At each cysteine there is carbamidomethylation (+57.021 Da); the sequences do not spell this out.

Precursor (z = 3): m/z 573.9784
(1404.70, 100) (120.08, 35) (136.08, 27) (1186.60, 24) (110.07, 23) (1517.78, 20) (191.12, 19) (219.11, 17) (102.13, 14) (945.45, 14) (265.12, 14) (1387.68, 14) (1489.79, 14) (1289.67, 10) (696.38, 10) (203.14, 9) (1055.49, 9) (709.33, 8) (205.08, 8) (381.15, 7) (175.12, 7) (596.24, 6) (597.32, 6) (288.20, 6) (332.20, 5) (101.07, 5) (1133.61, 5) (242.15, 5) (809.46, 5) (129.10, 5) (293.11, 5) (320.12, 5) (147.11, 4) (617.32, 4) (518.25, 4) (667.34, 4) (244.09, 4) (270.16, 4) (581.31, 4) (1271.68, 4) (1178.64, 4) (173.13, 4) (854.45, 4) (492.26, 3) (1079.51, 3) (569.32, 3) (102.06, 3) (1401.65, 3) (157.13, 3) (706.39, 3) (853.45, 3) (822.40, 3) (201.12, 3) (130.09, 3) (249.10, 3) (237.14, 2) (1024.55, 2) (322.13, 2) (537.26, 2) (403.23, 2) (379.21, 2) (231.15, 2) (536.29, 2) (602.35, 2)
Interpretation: AFLQHVISQHQDLLA
Assignment confidence: 0.99
Modified residues: none
Elemental formula: C78H122N22O22
Theoretical neutral mass: 1718.9104 Da
Intensity explained: 57%
Bond coverage: 9 of 14
Measured neutral mass: 1718.913 Da
Termini: one end was not made by the enzyme
Order taken from the database: A1-F2, Q4-V6, S8-Q9, L14-A15
Peak labels: 101.07 Imm-Q | 110.07 Imm-H | 120.08 Imm-F | 173.13 internal IS-CO | 191.12 a2 | 201.12 internal IS | 203.14 y2 | 219.11 b2 | 237.14 internal HV | 242.15 internal LQ | 244.09 internal QD | 332.20 b3 | 379.21 internal LQH | 381.15 internal HQD | 581.31 b10^2 | 696.38 b6 | 809.46 b7 | 1024.55 b9 | 1289.67 b11 | 1387.68 b12-NH3 | 1404.70 b12 | 1489.79 a13 | 1517.78 b13

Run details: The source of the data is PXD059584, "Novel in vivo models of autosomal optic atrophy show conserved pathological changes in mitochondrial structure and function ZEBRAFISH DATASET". organism=Danio rerio. The study tests how loss of Opa1, the gene behind autosomal optic atrophy, affects mitochondrial proteins in vivo, using zebrafish opa1 crispant larvae. Heads of opa1 crispant and buffer-injected control larvae at about 123 hours post fertilisation were compared by label-free proteomics. Experimental condition: material: larval heads. Protein digestion was performed with trypsin. Acquired on Q Exactive. Processing: isotope clusters collapsed and converted to charge 1; other peaks left as measured.